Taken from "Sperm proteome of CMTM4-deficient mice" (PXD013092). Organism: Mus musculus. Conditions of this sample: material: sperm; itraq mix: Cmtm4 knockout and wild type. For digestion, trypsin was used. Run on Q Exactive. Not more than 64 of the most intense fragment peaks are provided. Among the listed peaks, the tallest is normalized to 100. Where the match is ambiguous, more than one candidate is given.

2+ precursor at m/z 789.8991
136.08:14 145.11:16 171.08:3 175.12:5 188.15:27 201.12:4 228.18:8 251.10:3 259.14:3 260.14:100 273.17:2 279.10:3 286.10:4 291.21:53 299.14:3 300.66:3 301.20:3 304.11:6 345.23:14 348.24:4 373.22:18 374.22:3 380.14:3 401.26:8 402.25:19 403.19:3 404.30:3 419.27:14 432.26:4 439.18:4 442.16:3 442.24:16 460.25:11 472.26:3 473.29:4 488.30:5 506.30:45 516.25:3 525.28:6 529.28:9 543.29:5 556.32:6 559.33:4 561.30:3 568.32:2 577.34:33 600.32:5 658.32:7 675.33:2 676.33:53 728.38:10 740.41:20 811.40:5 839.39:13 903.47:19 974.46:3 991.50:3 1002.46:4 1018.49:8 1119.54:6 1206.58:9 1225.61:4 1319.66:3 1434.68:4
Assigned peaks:
- 291.21: y(1)
- 419.27: y(2)
- 506.30: y(3)
- 577.34: y(4)
- 740.41: y(5)
- 903.47: y(6)
- 1018.49: y(7)
- 1119.54: y(8)
- 1206.58: y(9)
- 1319.66: y(10)
- 260.14: b(1)
- 373.22: b(2)
- 460.25: b(3)
- 561.30: b(4)
- 676.33: b(5)
- 839.39: b(6)
- 1002.46: b(7)
- 401.26: y(2)-H2O
- 402.25: y(2)-NH3
- 488.30: y(3)-H2O
- 559.33: y(4)-H2O
- 442.24: b(3)-H2O
- 543.29: b(4)-H2O
- 658.32: b(5)-H2O
- 345.23: a(2)
- 432.26: a(3)
- 811.40: a(6)
- 974.46: a(7)
- 201.12: int(IS)
- 251.10: int(N(deam)Y-CO)
- 279.10: int(N(deam)Y)
- 286.10: int(STN(deam)-H2O)
- 304.11: int(STN(deam))
- 380.14: int(TN(deam)Y)
- 442.16: int(N(deam)YY)
- 136.08: imm. Y
- 145.11: whole tag
Proposed peptides:
1) (itraq4)-DISTN(deam)YYASQK(itraq4), probability 99%
PTMs: an iTRAQ 4-plex tag on the N-terminus, deamidation on N5 and an iTRAQ 4-plex tag on K11
Chemical formula: C64[13C]6H107N15[15N]2O24
Error: +1.2 ppm
Intensity explained: 80%
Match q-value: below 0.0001
Source protein: Endoplasmin (Hsp90b1, P08113)
Organism: Mus musculus
Neutral mass: 1577.784 Da